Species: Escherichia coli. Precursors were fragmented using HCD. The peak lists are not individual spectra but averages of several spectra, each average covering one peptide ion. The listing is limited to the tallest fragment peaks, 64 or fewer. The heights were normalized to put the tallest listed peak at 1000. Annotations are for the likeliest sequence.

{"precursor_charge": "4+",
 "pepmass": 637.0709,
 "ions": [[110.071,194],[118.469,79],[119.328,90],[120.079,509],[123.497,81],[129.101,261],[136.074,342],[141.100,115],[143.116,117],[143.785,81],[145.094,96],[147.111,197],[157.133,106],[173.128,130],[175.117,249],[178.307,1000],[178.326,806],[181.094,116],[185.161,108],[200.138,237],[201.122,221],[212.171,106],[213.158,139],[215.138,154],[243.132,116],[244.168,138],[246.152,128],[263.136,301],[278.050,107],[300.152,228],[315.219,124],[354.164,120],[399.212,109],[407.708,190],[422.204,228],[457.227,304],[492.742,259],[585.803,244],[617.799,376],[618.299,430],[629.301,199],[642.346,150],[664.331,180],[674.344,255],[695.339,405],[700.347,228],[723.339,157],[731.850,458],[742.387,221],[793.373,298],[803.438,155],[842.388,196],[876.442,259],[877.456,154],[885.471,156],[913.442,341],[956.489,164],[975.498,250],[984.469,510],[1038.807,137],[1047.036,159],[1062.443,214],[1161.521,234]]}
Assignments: y1 (175.117), y2 (246.152), y6 (742.387), y11²⁺ (617.799), y12²⁺ (674.344), y13²⁺ (731.850), b6 (695.339), b7 (842.388), b8 (913.442), b8²⁺ (457.227), b9 (984.469), b9²⁺ (492.742), y11-CH4SO²⁺ (585.803), y12-CH4SO²⁺ (642.346), y13-NH3²⁺ (723.339), a9 (956.489), AVDL internal (399.212), imm. H (110.071), imm. F (120.079), y11²⁺ isotope (618.299)
Proposed sequence: SPRPQEFAAVDLGSNSFHM[Oxidation]VIAR
Confidence: probable, 90%
Modified residues: oxidation on M19
Molecular formula: C111H173N33O34S
Calculated monoisotopic mass: 2544.2543 Da
Bonds covered: 10 of 22
Protein match: Exopolyphosphatase (ppx, P0AFL6)
Residues whose order the peaks leave open: S1-E6, G13-F17, H18-I21